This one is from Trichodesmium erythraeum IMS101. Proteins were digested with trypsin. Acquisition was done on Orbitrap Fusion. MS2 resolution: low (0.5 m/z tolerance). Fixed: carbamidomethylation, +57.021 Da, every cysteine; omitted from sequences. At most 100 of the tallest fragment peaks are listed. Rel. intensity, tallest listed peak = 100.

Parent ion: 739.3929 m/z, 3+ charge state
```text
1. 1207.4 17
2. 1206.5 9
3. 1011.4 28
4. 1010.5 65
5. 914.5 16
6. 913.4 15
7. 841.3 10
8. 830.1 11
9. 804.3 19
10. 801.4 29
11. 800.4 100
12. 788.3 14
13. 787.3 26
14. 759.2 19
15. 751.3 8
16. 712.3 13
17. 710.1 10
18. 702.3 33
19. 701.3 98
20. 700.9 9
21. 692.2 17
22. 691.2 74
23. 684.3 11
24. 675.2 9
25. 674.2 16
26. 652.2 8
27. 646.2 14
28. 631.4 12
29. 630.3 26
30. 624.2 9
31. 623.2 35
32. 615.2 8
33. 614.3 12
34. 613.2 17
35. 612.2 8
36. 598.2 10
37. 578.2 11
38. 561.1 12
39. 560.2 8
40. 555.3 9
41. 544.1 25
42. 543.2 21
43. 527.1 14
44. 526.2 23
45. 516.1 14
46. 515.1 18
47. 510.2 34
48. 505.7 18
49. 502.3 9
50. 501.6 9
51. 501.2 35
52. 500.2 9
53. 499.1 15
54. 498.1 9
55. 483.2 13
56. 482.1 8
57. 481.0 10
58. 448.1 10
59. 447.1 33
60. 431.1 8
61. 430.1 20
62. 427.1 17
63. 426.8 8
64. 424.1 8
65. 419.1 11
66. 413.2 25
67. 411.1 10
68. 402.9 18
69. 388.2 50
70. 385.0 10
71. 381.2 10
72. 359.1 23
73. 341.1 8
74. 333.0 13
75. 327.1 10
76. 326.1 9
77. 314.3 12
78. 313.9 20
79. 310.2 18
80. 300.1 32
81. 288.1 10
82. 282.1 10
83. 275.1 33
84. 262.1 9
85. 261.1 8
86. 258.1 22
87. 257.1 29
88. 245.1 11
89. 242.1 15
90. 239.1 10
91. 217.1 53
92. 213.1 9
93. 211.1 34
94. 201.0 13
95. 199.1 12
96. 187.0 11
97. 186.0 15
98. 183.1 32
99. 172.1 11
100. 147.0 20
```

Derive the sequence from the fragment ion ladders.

The neutral mass is 2215.157 Da for the 3+ precursor at m/z 739.3929.

The y-ion series, read from the C-terminus, with a start of 19.018 (water plus a proton):
y1 147.0: +128.0 = K/Q
y2 275.1: +128.1 = K/Q
y3 388.2: +113.1 = L/I
y4 501.2: +113.0 = L/I
y5 630.3: +129.1 = E
y6 701.3: +71.0 = A
y7 800.4: +99.1 = V
y8 913.4: +113.0 = L/I
y9 1010.5: +97.1 = P
Intact peptide (MH+) less the final y ion: 1205.7 = a stretch of undetermined residues

The b series goes from the N-terminus, and its starting value is a proton (1.007):
b2 245.1: +244.1 = a gap, perhaps D + E, or F + P, or L/I + M, or M(+15.99) + P
b3 359.1: +114.0 = N
b4 430.1: +71.0 = A
b5 544.1: +114.0 = N
b6 691.2: +147.1 = F
b7 804.3: +113.1 = L/I
b? 1206.5: +402.2 = a stretch of undetermined residues

These singly charged ions give only part of the sequence: {244.1}NANFL{402.2}PLVAELL(K/Q)(K/Q). Leu and Ile weigh the same, so both are written L.

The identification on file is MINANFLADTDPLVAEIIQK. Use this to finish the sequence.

- MI: calculated 244.125, observed 244.1
- ADTD: calculated 402.139, observed 402.2
Calculated mass 2215.156 Da; observed 2215.157 Da.

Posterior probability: 99%
Ion assignments: 147.0 (y1), 217.1 (a2), 245.1 (b2), 257.1 (y2-H2O), 275.1 (y2), 341.1 (b3-H2O), 359.1 (b3), 388.2 (y3), 430.1 (b4), 483.2 (y4-H2O), 501.2 (y4), 526.2 (b5-H2O), 544.1 (b5), 612.2 (y5-H2O), 630.3 (y5), 631.4 (y5 isotope), 652.2 (b12++), 674.2 (b6-NH3), 675.2 (b6-NH3 isotope), 684.3 (y6-NH3), 691.2 (b6), 692.2 (b6 isotope), 701.3 (y6), 702.3 (y6 isotope), 787.3 (b7-NH3), 788.3 (b7-NH3 isotope), 800.4 (y7), 801.4 (y7 isotope), 804.3 (b7), 913.4 (y8), 1010.5 (y9), 1011.4 (y9 isotope), 1206.5 (b11)